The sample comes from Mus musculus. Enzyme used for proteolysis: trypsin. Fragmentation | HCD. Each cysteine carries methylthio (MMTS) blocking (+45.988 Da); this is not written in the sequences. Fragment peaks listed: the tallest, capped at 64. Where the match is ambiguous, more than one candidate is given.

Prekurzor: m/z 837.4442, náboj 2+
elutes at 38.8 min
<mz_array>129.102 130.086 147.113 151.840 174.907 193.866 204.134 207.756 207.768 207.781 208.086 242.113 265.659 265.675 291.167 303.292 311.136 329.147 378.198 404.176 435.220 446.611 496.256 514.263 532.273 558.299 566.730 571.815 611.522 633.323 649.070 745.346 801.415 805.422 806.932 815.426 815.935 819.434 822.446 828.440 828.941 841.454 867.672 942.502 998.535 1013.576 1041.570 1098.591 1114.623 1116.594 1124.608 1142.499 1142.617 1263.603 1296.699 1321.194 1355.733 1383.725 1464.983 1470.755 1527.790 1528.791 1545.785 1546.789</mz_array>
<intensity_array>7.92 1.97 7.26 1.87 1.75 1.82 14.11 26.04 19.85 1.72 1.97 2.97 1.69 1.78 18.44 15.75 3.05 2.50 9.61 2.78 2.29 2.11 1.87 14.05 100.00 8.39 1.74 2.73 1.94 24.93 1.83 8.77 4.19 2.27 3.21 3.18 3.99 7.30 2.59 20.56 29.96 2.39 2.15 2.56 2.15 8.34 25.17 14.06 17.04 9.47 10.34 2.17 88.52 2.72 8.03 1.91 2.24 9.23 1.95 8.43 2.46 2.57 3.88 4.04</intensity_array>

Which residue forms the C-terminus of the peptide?
K, that is, lysine.

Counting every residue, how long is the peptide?
The peptide is 17 residues long.

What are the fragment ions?
y1+ +K (147.113), y2+ +G (204.134), y3+ +S (291.167), y4+ +S (378.198), y5+ +G (435.220), y6+ +P (532.273), y7+ +T (633.323), y12+ (1116.594), b5+ (558.299), b8+ +PVS (841.454), b9+ +T (942.502), b10+ +V (1041.570), b11+ +T (1142.617), b11++ (571.815), b13+ +PG (1296.699), b14+ +S (1383.725), b15+ +S (1470.755), b16+ +G (1527.790), y1-H2O+ (129.102), y1-NH3+ (130.086), y6-H2O+ (514.263), y9-H2O+ (815.426), y12-H2O+ (1098.591), b11-H2O+ (1124.608), a10+ (1013.576), a11+ (1114.623), a14+ (1355.733), precursor-H2O++ (828.440), precursor-NH3++ (828.941), int. PGS (242.113), int. PGSS (329.147), b16+ iso1 (1528.791)

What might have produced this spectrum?
1. SSQVRPVSTVTPGSSGK (confidence 99%)

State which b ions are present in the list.
b5, b8, b9, b10, b11, b13, b14, b15 and b16.

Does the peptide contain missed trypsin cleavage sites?
No, none.

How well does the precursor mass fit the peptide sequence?
Error -0.3 ppm vs. calculated m/z 837.4445.

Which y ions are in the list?
y1, y2, y3, y4, y5, y6, y7 and y12.